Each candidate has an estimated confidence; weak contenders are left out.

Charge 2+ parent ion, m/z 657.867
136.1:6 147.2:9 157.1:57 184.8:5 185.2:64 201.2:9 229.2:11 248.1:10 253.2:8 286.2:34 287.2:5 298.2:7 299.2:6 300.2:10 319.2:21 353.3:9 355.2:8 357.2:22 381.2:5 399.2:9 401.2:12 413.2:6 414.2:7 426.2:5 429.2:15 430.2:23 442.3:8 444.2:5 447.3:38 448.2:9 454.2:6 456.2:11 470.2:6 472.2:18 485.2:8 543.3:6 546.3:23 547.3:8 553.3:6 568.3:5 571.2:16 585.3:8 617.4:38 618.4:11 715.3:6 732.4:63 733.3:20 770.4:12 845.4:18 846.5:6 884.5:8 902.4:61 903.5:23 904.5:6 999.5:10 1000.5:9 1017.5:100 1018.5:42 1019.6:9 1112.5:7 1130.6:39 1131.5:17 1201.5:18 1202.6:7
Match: IAIDGLDAVQATK
Reliability: 0.99
PTMs: none
Chemical formula: C57H99N15O20
Theoretical neutral mass: 1313.7191 Da
Share of listed intensity explained: 74%
Bonds covered: 12 of 12
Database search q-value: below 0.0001
Measured neutral mass: 1313.719 Da
Identified fragments:
m/z 1017.5: y10
m/z 185.2: b2
m/z 732.4: y7
m/z 902.4: y9
m/z 157.1: a2
m/z 1018.5: y10+i
m/z 1130.6: y11
m/z 447.3: y4
m/z 617.4: y6
m/z 430.2: y4-NH3
m/z 903.5: y9+i
m/z 546.3: y5
m/z 319.2: y3
m/z 733.3: y7+i
m/z 845.4: y8
m/z 1201.5: y12
m/z 1131.5: y11+i
m/z 429.2: y4-H2O
m/z 618.4: y6+i
m/z 300.2: y6-H2O^2
m/z 999.5: y10-H2O
m/z 248.1: y2
m/z 448.2: y4+i
m/z 147.2: y1
m/z 547.3: y5+i
m/z 884.5: y9-H2O
m/z 442.3: a5
m/z 298.2: b3
m/z 1202.6: y12+i
m/z 414.2: y8-H2O^2
m/z 1112.5: y11-H2O
m/z 846.5: y8+i
m/z 715.3: y7-NH3
m/z 413.2: b4
m/z 470.2: b5

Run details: The sample comes from Trichodesmium erythraeum IMS101. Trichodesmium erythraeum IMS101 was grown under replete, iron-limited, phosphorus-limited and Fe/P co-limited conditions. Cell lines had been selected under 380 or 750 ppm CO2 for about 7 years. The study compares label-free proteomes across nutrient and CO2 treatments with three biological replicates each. The proteins had been digested by trypsin. The experiment used Orbitrap Fusion as its mass spectrometer. Fragment masses are of low resolution, good to about 0.5 m/z.